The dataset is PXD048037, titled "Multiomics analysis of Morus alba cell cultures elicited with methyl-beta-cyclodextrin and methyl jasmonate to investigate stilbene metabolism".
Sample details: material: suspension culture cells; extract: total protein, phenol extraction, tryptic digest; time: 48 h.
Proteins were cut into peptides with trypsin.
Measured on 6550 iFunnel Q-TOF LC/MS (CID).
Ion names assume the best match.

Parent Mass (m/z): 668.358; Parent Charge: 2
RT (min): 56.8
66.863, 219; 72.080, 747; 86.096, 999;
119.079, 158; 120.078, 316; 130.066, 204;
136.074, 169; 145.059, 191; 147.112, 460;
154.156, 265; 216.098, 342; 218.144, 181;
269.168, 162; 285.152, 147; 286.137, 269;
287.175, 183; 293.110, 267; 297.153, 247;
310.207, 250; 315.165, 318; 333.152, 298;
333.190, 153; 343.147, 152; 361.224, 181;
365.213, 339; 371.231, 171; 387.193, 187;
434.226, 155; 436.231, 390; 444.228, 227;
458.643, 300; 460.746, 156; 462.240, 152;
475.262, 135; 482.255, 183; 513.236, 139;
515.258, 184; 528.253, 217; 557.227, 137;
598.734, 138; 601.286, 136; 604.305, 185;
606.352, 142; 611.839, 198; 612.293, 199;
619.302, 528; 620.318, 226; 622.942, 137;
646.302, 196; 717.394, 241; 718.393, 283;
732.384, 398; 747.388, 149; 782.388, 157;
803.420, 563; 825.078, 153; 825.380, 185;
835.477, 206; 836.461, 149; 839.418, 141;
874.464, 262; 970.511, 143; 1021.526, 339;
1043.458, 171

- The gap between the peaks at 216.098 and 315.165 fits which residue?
  Peak-to-peak difference 99.067; matches valine (V), residue mass 99.068.

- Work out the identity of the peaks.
  * 72.080 = imm. V
* 86.096 = imm. L/I
* 145.059 = GS internal
* 147.112 = y1
* 216.098 = b3
* 297.153 = b4-H2O
* 315.165 = b4
* 444.228 = b5-H2O
* 515.258 = b6-H2O
* 601.286 = y7-H2O
* 604.305 = b7
* 619.302 = y7
* 717.394 = b8
* 732.384 = y8
* 803.420 = y9
* 874.464 = y10
* 1021.526 = y11

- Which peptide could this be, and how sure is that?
  1. AGSVFAALGSDGGVK - 90%

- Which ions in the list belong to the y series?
  y1, y7, y8, y9, y10 and y11.

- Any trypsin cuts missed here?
  None were missed.

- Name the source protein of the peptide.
  DUF3700 domain-containing protein (L484_025667, W9RJH0, Morus notabilis), residues 144 to 158.

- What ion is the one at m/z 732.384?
  The identity of the m/z 732.384 peak is y8: the last 8 residues (LGSDGGVK), charge 1+.